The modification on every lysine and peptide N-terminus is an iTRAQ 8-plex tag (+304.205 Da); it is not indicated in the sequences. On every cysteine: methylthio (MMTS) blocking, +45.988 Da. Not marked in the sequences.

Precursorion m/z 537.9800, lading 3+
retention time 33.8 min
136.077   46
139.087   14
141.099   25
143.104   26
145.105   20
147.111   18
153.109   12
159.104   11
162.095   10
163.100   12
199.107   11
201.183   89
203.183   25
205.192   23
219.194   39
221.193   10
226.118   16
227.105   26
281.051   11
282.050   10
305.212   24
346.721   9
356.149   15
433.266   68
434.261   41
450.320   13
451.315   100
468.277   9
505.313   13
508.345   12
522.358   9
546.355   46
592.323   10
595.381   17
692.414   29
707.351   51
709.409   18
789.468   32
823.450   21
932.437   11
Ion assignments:
imm Y: 136.077
tag ion: 305.212
y4++: 346.721
b1: 433.266
y1: 451.315
y2: 508.345
b2: 546.355
y3: 595.381
y4: 692.414
b3: 709.409
y5: 789.468
b4: 823.450
ID: QIYNPPSGK
Conf.: 99%
Other candidates: none in contention
Molecular formula: C59[13C]14H118N18[15N]2O20 | Theoretical neutral mass: 1610.9242 Da | Mass error: -3.7 ppm | Explained intensity: 42% | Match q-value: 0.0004 | Protein: Apoptosis inhibitor 5 (API5, Q9BZZ5) | Position in protein: 479-487 | Protein's organism: Homo sapiens | Order not fixed by the main ion series: none

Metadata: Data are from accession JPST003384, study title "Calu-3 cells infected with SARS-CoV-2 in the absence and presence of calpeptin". This sample is of Homo sapiens origin. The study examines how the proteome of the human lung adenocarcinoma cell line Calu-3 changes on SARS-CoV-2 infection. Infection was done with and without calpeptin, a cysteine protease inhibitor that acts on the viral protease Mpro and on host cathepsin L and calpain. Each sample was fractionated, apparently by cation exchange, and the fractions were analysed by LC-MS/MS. Sample conditions: strain: Calu-3; material: cells. Protease for the digest: trypsin. Mass spectrometer used: TripleTOF 5600.